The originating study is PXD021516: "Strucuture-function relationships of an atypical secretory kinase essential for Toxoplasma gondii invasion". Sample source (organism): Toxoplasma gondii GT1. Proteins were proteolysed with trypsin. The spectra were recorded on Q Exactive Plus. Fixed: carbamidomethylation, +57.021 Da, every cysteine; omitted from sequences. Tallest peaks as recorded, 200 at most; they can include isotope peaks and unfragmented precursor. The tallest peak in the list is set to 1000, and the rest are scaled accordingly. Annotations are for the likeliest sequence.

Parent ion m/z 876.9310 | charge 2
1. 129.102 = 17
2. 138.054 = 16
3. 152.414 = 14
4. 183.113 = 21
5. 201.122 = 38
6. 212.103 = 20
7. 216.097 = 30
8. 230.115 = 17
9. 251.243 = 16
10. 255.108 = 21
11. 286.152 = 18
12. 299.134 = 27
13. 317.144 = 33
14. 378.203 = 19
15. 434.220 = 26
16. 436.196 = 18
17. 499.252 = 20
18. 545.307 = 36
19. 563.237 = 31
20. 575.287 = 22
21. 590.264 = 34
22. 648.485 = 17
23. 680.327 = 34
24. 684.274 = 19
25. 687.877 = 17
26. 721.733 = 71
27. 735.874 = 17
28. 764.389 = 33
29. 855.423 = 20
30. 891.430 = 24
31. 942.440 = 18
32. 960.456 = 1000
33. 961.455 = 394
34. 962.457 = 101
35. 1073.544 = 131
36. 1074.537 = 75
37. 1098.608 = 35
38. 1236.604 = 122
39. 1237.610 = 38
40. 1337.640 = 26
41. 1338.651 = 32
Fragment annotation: b_2-H2O (183.11); b_2 (201.12); int(QT-H2O) (212.10); int(SQ) (216.10); int(QT) (230.12); int(TSQ-H2O) (299.13); int(TSQ) (317.14); int(TYI) (378.20); b_5-H2O (499.25); y_5 (545.31); b_6 (680.33); y_9-H2O (942.44); y_9 (960.46); y_9 iso1 (961.46); y_9 iso2 (962.46); y_10 (1073.54); y_11 (1236.60); y_11 iso1 (1237.61); y_12 (1337.64); y_12 iso1 (1338.65)
Top candidate: VTSQTYIPGCTPSVSR 90%
Monoisotopic mass: 1751.8512 Da
Precursor error: -2.2 ppm
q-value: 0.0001
Protein's organism: Toxoplasma gondii
Residues the ladder does not order: V1-T2, S3-Q4, P8-T11, P12-R16